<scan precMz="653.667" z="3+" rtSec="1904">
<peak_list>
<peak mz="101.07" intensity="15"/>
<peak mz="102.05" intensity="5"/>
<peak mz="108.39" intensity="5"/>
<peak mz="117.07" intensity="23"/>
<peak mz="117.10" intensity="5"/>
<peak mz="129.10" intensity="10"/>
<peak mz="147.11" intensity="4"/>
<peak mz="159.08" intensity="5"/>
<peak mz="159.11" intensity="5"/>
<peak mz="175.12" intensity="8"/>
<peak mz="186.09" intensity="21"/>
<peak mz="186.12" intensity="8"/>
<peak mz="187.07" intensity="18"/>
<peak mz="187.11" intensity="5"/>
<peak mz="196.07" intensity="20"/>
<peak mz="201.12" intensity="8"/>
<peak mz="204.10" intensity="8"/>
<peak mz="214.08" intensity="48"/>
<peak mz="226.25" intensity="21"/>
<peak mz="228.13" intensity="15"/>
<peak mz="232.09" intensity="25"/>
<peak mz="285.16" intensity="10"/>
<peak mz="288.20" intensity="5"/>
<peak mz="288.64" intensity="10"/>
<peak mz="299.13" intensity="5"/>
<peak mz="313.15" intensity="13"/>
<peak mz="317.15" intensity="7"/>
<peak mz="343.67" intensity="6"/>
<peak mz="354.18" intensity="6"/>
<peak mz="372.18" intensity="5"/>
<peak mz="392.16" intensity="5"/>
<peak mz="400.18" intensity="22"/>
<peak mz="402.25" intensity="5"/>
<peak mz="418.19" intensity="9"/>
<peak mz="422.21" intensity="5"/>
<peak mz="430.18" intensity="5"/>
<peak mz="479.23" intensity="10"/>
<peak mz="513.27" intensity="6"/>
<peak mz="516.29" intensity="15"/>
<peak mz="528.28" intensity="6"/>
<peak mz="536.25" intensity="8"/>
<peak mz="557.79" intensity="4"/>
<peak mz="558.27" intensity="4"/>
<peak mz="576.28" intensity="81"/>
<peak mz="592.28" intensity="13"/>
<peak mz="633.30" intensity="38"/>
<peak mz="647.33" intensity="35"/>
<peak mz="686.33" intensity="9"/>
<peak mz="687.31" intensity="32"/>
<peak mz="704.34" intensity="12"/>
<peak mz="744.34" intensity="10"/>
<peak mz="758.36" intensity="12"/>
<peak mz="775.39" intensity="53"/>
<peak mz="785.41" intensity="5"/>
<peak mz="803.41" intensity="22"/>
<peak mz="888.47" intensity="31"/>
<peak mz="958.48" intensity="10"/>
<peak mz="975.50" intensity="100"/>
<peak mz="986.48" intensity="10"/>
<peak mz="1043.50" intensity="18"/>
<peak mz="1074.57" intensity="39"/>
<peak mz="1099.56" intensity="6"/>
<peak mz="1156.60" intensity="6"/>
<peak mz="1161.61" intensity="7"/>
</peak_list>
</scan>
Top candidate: (+57.02)-EVKLEESGGGLVQPGGSMK
Certainty: low
Other candidates: E(+57.02)VKLEESGGGLVQPGGSMK, very low; EVK(+57.02)LEESGGGLVQPGGSMK, very low
The fragments leave the site open.
Peak assignments for the first candidate: 576.28 (y6), 687.31 (y7-NH3), 803.41 (y8), 187.07 (b1), 1043.50 (b10), 228.13 (int GGL), 101.07 (immonium Q), 704.34 (y7), 288.64 (y6++), 958.48 (a9), 285.16 (int GGGL), 129.10 (y1-H2O), 479.23 (y5), 986.48 (b9), 686.33 (y7-H2O), 343.67 (y7-H2O++), 102.05 (immonium E), 159.08 (a1), 785.41 (b6), 299.13 (int PGGS), 422.21 (y4), 430.18 (int PGGSM), 147.11 (y1), 558.27 (y6-H2O)

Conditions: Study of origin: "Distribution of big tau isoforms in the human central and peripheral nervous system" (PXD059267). The sample derives from Homo sapiens. Protease: trypsin. These are HCD spectra acquired on Orbitrap Exploris 480.